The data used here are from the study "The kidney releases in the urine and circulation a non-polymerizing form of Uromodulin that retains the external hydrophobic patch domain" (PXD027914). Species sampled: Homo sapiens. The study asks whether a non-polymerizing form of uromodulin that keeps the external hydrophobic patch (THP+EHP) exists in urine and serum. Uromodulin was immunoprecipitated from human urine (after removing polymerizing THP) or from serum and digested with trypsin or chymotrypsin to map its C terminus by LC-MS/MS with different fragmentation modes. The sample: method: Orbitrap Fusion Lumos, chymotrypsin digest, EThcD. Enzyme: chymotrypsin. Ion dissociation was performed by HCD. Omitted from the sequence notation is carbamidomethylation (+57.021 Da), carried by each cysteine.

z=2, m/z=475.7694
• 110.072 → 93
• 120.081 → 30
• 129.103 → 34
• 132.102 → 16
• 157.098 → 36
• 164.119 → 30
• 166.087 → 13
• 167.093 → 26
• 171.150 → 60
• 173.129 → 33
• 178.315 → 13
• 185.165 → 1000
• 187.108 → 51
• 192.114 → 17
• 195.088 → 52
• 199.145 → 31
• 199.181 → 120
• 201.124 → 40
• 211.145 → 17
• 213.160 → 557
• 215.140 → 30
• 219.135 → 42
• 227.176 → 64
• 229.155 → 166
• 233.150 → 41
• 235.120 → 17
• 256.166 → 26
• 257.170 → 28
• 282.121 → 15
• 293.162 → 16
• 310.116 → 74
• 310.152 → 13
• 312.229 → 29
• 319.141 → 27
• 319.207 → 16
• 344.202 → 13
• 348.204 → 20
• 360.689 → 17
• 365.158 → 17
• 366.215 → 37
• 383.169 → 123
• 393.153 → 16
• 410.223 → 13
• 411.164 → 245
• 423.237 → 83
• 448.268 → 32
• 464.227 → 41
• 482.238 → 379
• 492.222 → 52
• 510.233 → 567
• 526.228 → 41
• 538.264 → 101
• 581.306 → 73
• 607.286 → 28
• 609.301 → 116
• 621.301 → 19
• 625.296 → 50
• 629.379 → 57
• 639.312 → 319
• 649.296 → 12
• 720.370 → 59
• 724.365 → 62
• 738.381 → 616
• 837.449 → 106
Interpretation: IVVTDGHPL 99%
Mods: none
Formula: C43H71N11O13
Precursor error: +1.0 ppm
Backbone bonds with an ion: 8 of 8
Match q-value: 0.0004
Order not fixed by the main ion series: none
Fragment assignments: 110.07 (immonium H), 132.10 (y1), 167.09 (int GH-CO), 171.15 (int VV-CO), 173.13 (int VT-CO), 185.17 (a2), 195.09 (int GH), 199.15 (int VV), 201.12 (int VT), 211.15 (y2-H2O), 213.16 (b2), 229.16 (y2), 235.12 (int HP), 310.12 (int DGH), 312.23 (b3), 348.20 (y3-H2O), 360.69 (y7-H2O²⁺), 366.22 (y3), 410.22 (b8²⁺), 411.16 (int TDGH), 423.24 (y4), 538.26 (y5), 621.30 (y6-H2O), 639.31 (y6), 720.37 (y7-H2O), 738.38 (y7), 837.45 (y8)